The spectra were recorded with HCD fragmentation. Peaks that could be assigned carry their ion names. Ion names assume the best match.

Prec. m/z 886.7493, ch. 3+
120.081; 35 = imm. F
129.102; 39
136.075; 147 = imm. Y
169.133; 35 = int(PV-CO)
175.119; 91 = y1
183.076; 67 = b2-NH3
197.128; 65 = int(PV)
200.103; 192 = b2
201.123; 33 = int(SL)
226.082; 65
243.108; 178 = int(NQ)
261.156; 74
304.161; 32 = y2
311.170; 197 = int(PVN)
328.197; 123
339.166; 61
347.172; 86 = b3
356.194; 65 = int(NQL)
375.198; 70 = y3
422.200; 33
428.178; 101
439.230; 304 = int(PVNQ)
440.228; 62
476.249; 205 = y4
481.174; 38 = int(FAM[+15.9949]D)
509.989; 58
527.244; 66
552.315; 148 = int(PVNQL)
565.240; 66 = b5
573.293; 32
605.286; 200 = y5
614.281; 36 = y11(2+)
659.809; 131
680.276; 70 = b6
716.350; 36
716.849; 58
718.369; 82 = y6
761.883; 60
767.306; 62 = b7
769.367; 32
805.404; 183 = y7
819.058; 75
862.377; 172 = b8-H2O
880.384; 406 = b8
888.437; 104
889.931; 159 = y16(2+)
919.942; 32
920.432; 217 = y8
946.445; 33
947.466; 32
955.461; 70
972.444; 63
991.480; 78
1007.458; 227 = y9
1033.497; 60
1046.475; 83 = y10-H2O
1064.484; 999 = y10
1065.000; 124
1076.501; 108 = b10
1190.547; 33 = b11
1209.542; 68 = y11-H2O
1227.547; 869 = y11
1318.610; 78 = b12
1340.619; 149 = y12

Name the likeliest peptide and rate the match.
AQFAM[+15.9949]DSLPVNQLYGSDSLETAER [99%]